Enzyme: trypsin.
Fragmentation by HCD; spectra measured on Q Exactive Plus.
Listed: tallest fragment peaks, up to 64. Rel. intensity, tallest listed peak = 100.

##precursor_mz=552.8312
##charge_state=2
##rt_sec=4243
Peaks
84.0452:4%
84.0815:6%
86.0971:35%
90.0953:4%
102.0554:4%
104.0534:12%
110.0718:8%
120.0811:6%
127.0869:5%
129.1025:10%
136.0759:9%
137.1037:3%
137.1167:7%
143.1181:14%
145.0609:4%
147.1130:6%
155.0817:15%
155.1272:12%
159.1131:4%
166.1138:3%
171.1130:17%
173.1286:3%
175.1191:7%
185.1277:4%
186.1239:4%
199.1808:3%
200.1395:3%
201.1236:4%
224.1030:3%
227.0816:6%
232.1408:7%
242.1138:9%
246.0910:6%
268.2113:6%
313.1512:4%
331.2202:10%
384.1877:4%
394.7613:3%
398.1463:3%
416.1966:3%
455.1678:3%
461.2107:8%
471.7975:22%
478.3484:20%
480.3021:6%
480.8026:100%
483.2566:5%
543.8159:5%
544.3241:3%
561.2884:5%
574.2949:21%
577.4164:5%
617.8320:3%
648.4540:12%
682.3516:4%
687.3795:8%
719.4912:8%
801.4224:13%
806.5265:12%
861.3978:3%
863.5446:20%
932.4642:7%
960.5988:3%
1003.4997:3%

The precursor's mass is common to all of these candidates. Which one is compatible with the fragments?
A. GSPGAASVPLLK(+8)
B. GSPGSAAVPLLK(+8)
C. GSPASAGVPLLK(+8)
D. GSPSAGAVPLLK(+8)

B. The b and y ion matches total 10 for A, 12 for B, 10 for C and 10 for D.

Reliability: secure, 99%
Fragment matches:
mz,ion
480.8026,y_10 2+
86.0971,imm. L/I
471.7975,y_10-H2O 2+
478.3484,y_4
863.5446,y_9
171.1130,int(AV)
155.0817,int(PG)
143.1181,int(AV-CO)
806.5265,y_8
648.4540,y_6
155.1272,y_1
242.1138,b_3
719.4912,y_7
137.1167,y_1-H2O
268.2113,y_2
483.2566,int(PGSAAV)
577.4164,y_5
127.0869,int(PG-CO)
313.1512,int(PGSA)
384.1877,int(PGSAA)
145.0609,b_2
960.5988,y_10
224.1030,b_3-H2O
394.7613,y_8-H2O 2+